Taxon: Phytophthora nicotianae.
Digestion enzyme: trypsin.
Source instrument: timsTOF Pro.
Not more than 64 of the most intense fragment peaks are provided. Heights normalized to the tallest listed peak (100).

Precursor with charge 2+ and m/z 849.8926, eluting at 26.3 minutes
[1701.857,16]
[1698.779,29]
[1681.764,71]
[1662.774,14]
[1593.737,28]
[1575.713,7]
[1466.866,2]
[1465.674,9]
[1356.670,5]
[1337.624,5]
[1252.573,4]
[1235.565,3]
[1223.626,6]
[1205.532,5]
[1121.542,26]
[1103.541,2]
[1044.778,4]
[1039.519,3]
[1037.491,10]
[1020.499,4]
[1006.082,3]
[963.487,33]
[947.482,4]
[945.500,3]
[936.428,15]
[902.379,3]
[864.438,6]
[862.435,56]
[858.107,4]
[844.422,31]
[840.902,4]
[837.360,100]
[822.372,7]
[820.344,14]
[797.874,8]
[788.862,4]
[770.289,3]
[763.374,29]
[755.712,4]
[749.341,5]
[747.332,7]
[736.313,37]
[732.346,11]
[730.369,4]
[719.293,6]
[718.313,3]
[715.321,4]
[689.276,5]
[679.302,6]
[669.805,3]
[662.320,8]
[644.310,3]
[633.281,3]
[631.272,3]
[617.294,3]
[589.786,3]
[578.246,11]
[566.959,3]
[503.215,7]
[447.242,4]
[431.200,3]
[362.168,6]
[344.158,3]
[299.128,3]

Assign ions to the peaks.
362.168 → y3 +QQS
578.246 → y5 +TD
679.302 → y6 +T
736.313 → y7 +G
837.360 → y8 +T
936.428 → y9 +V
1037.491 → y10 +T
1252.573 → y12 +SQ
662.320 → b6
763.374 → b7 +T
862.435 → b8 +V
963.487 → b9 +T
1020.499 → b10 +G
1121.542 → b11 +T
1337.624 → b13 +TD
1465.674 → b14 +Q
1593.737 → b15 +Q
344.158 → y3-H2O
718.313 → y7-H2O
719.293 → y7-NH3
820.344 → y8-NH3
644.310 → b6-H2O
844.422 → b8-H2O
1103.541 → b11-H2O
1575.713 → b15-H2O
840.902 → prec-H2O²⁺
1698.779 → prec

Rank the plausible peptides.
FGLESQTVTGTTDQQS
ID confidence: 99%

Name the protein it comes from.
Uncharacterized protein (AM588_10011086, A0A0W8DT20), residues 178 to 193.

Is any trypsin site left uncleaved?
There are none.

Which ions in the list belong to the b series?
b6, b7, b8, b9, b10, b11, b13, b14 and b15.

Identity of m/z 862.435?
It is b8 at m/z 862.435: the first 8 residues (FGLESQTV), charge 1+.